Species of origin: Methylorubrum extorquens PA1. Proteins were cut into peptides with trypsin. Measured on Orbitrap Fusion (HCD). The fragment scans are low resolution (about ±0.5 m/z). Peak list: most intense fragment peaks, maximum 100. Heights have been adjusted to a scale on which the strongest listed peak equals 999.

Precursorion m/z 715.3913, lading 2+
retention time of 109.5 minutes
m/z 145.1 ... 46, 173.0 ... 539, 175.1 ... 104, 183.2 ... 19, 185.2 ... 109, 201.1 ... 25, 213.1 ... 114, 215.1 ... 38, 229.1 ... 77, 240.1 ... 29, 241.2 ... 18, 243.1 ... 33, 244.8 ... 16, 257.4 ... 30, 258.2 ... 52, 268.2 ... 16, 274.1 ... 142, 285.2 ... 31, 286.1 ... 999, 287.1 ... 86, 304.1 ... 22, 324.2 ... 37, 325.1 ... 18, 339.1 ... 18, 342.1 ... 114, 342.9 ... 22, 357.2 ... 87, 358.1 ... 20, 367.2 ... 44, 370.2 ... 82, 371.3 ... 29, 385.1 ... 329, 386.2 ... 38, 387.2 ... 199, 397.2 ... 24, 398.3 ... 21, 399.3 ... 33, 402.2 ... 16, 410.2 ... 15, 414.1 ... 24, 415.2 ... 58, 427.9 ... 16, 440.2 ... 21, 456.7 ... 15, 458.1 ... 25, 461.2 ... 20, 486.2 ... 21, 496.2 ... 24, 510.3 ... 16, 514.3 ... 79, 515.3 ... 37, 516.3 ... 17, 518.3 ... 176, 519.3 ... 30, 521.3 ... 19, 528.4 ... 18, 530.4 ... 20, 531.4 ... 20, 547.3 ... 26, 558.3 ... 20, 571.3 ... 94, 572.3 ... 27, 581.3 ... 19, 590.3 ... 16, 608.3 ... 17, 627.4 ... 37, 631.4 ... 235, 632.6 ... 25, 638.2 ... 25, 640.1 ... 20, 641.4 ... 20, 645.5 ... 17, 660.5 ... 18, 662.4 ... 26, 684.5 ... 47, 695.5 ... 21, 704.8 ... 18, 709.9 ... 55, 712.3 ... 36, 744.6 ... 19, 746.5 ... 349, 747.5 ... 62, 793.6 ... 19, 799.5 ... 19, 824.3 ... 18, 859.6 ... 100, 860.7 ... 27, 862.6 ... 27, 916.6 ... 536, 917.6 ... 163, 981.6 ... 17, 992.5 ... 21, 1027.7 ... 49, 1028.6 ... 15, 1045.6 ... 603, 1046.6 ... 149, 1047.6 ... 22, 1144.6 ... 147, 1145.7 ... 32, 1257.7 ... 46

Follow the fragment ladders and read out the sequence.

The neutral mass of the precursor (m/z 715.3913, 2+) is 1428.768 Da.

y ions read from the C-terminal end; the starting point is water plus a proton (19.018):
y1 175.1: +156.1 = R
y2 274.1: +99.0 = V
y3 387.2: +113.1 = L/I
y4 518.3: +131.1 = M
y5 631.4: +113.1 = L/I
y6 746.5: +115.1 = D
y7 859.6: +113.1 = L/I
y8 916.6: +57.0 = G
y9 1045.6: +129.0 = E
y10 1144.6: +99.0 = V
y11 1257.7: +113.1 = L/I
Beyond the last y ion, up to the whole peptide (MH+): 172.1 = a mass that would fit A + T, or D + G

Reading the b ions from the N-terminus, with a proton (1.007) as the start:
b 173.0: +172.0 = a mass that would fit A + T, or D + G
b 286.1: +113.1 = L/I
b 385.1: +99.0 = V
b 514.3: +129.2 = E
b 571.3: +57.0 = G

These singly charged ions give only part of the sequence: [172.0]LVEGLDLMLVR. Leu and Ile weigh the same, so both are written L.

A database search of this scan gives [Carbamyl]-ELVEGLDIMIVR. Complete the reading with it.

The gap of 172.0 is [Carbamyl]-E, calculated 172.048.
Whole peptide: calculated 1428.765 Da, measured 1428.768.

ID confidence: probable, 90%
Ion assignments: y1 at 175.1; y2 at 274.1; y3 at 387.2; y4 at 518.3; y5 at 631.4; y6 at 746.5; y7 at 859.6; y8 at 916.6; y9 at 1045.6; y10 at 1144.6; y11 at 1257.7; b1 at 173.0; b2 at 286.1; b3 at 385.1; b4 at 514.3; b5 at 571.3; y3-NH3 at 370.2; y9-H2O at 1027.7; b3-H2O at 367.2; b4-H2O at 496.2; a1 at 145.1; a2 at 258.2; a3 at 357.2; a4 at 486.2; y3-NH3+i at 371.3; b3+i at 386.2; b4+i at 515.3; y4+i at 519.3; b5+i at 572.3; y5+i at 632.6; y6+i at 747.5; y7+i at 860.7; y8+i at 917.6; y9+i at 1046.6; y10+i at 1145.7